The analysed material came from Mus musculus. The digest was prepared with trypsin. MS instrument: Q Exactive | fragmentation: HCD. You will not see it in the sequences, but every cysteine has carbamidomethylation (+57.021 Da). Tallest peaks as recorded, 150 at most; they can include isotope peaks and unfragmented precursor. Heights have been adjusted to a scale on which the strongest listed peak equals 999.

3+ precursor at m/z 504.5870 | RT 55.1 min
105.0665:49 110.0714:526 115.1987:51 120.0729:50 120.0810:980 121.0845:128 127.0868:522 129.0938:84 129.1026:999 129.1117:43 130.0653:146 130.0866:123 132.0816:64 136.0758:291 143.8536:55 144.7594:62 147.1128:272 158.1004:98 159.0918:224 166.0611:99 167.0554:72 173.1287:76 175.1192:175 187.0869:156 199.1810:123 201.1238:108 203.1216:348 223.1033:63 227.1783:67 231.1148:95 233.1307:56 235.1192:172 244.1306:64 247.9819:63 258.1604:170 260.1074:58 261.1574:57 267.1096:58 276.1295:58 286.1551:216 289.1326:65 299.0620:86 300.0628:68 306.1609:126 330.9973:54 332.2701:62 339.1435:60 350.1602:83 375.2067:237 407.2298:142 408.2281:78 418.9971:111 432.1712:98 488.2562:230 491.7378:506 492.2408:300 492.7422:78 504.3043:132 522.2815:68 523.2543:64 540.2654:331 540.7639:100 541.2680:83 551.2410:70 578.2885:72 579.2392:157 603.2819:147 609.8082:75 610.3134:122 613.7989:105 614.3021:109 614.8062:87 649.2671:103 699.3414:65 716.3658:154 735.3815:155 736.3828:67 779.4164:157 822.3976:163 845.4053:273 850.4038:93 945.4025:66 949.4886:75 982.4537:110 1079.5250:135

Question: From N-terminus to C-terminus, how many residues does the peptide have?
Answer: Its length is 13 residues.

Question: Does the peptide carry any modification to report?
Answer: None.

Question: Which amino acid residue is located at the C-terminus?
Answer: R, arginine.

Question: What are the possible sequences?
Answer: VWFPHELDGQGAR
Assignment confidence: confident
Also possible: nothing close

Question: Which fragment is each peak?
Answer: 110.0714 imm(H) | 120.0810 imm(F) | 121.0845 imm(F) iso1 | 129.1117 imm(R) | 159.0918 imm(W) | 175.1192 y(1) | 258.1604 a(2) | 286.1551 b(2) | 488.2562 y(5) | 491.7378 y(9)^2 | 492.2408 y(9)^2 iso1 | 492.7422 y(9)^2 iso2 | 540.2654 y(10)^2 | 540.7639 y(10)^2 iso1 | 541.2680 y(10)^2 iso2 | 603.2819 y(6) | 613.7989 y(11)^2 | 614.3021 y(11)^2 iso1 | 614.8062 y(11)^2 iso2 | 699.3414 y(7)-NH3 | 716.3658 y(7) | 845.4053 y(8) | 982.4537 y(9) | 1079.5250 y(10)

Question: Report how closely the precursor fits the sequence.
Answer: The expected m/z is 504.5845, making the error +4.9 ppm.

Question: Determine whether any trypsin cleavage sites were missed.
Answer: Missed cleavages: none.

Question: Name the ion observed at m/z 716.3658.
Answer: The peak at m/z 716.3658 belongs to y(7), i.e. the last 7 residues (LDGQGAR), charge 1+.